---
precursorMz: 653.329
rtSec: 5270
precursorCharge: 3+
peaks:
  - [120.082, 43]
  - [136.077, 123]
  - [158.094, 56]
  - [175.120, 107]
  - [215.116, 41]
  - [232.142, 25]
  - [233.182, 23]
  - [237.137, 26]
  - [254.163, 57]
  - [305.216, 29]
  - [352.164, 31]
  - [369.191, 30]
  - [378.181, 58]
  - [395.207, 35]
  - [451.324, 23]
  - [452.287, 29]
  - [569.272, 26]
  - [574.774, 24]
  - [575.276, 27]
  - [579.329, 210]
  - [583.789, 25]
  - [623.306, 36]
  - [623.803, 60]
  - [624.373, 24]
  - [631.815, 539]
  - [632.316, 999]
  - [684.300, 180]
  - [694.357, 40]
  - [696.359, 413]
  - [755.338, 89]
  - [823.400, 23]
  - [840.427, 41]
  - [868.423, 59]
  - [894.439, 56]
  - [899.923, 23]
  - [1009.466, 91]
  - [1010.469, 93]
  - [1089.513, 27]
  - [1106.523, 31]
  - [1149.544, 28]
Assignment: [+304.2071]-FEDPRDAEDAIYGR
Conf.: near certain
Modifications: a TMTpro tag on the N-terminus; Molecular formula: C79[13C]7H129N21[15N]2O29; Theoretical neutral mass: 1956.9502 Da; Bond coverage: 10 of 13; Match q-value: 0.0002; Species: Mus musculus
Ions assigned:
120.082,imm F
136.077,imm Y
158.094,y1-NH3
175.120,y1
215.116,y2-NH3
232.142,y2
254.163,internal-PR
305.216,tag ion
369.191,internal-DPR
378.181,y3-NH3
395.207,y3
452.287,b1
569.272,internal-PRDAE
574.774,y10-NH3++
575.276,y10-NH3++ 13C
579.329,y5
623.306,y11-NH3++
631.815,y11++
684.300,internal-PRDAED
694.357,y6
696.359,b3
823.400,y7
894.439,y8
1009.466,y9
1010.469,y9 13C

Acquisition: The sample comes from Mus musculus. Recorded for this sample: run type: fraction series; material: cerebellum; fraction: 42. Protein digestion was performed with trypsin. Fragmentation was carried out by HCD, with Orbitrap Exploris 480 as the instrument.